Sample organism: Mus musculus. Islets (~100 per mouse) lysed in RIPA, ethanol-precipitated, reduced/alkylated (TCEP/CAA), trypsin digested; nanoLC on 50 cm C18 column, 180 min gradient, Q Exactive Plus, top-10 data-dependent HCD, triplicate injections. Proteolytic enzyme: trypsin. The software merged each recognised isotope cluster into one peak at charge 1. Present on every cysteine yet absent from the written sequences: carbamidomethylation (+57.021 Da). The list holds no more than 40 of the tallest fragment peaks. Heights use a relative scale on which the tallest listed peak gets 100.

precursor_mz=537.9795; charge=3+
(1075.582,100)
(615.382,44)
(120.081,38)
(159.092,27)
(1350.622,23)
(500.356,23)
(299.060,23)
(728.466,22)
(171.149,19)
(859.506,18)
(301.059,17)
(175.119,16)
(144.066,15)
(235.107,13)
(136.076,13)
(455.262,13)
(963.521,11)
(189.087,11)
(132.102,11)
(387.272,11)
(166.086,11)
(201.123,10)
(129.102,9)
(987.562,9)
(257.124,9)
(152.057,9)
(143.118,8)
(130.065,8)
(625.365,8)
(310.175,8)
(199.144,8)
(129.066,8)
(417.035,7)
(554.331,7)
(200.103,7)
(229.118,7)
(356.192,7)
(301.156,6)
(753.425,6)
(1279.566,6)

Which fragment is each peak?
mz,ion
175.12,y1
387.27,y3
500.36,y4
615.38,y5
728.47,y6
859.51,y7
987.56,y8
199.14,b2
455.26,b5
554.33,b6
625.37,b7
753.43,b8
171.15,a2
257.12,internal-GAQ
356.19,internal-VGAQ

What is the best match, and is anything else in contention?
- VVGAQVAQMIDILVR (firm, 99%)

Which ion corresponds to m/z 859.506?
The peak at m/z 859.506 belongs to y7, i.e. the last 7 residues (MIDILVR), charge 1+.